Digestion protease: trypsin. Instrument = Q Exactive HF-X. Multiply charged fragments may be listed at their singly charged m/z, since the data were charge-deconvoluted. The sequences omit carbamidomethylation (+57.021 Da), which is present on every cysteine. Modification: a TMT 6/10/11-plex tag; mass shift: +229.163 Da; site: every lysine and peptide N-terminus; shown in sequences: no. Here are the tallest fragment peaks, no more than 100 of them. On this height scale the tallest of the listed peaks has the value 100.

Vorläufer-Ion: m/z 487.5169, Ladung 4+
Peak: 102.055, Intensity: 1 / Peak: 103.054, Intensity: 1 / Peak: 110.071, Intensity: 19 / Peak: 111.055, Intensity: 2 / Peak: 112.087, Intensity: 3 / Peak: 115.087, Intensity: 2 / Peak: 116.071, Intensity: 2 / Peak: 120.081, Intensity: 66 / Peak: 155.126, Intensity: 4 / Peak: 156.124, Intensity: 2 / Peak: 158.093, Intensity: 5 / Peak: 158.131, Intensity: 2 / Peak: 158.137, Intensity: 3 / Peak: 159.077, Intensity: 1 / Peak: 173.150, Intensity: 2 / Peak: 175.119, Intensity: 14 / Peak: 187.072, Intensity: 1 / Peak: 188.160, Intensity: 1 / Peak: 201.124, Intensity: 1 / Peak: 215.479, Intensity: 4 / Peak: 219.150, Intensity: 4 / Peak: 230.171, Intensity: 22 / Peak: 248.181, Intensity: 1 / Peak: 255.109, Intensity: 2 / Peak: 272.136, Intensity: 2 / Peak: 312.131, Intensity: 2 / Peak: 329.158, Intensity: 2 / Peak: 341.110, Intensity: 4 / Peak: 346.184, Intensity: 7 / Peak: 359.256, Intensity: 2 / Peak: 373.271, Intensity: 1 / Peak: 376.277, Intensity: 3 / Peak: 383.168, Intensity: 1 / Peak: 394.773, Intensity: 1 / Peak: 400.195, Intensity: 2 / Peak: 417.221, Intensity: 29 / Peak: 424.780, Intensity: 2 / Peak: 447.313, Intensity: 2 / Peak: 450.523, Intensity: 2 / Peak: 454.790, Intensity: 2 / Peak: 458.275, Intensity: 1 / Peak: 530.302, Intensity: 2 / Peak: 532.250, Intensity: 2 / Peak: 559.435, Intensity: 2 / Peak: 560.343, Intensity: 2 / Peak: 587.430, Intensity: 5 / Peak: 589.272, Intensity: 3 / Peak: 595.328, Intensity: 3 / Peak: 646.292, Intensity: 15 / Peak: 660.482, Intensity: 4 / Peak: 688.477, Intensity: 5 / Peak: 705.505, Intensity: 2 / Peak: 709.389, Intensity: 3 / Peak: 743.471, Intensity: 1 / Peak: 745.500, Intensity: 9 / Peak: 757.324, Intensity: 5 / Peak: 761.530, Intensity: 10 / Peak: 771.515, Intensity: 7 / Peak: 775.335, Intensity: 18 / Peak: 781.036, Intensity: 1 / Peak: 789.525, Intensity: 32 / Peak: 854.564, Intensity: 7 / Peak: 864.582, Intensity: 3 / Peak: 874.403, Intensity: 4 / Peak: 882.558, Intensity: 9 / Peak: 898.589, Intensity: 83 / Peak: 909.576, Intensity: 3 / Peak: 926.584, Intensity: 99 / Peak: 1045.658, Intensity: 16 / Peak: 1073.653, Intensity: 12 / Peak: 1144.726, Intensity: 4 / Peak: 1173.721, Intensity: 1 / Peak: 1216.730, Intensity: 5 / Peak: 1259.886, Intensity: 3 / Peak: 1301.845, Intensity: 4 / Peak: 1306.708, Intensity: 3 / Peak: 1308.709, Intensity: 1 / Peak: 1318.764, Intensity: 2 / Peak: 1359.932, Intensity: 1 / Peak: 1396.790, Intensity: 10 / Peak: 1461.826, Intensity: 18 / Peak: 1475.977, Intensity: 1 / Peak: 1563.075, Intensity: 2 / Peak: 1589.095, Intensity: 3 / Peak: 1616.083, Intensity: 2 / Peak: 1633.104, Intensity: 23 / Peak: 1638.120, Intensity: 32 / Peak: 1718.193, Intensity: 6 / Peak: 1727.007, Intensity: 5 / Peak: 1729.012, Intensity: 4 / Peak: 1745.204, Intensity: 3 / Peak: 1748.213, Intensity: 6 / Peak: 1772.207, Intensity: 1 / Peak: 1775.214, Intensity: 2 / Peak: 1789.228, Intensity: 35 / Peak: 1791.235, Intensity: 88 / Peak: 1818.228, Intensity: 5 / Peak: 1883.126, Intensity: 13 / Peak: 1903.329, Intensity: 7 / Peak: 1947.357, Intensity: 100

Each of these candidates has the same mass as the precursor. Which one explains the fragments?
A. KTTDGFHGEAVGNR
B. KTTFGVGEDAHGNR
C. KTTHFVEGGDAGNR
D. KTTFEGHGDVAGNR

It is C, KTTHFVEGGDAGNR. Series b and y, matched ions: 5 for A, 5 for B, 13 for C and 6 for D.

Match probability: 99%
Assigned peaks: 102.055 is imm E | 110.071 is imm H | 112.087 is imm R-NH3 | 120.081 is imm F | 158.093 is y1-NH3+ | 175.119 is y1+ | 230.171 is cleaved tag | 272.136 is y2-NH3+ | 329.158 is y3-NH3+ | 346.184 is y3+ | 400.195 is y4-NH3+ | 417.221 is y4+ | 454.790 is b4-H2O++ | 532.250 is y5+ | 559.435 is a1+ | 587.430 is b1+ | 589.272 is y6+ | 646.292 is y7+ | 660.482 is a2+ | 688.477 is b2+ | 757.324 is y8-H2O+ | 761.530 is a3+ | 771.515 is b3-H2O+ | 775.335 is y8+ | 789.525 is b3+ | 874.403 is y9+ | 898.589 is a4+ | 926.584 is b4+ | 1045.658 is a5+ | 1073.653 is b5+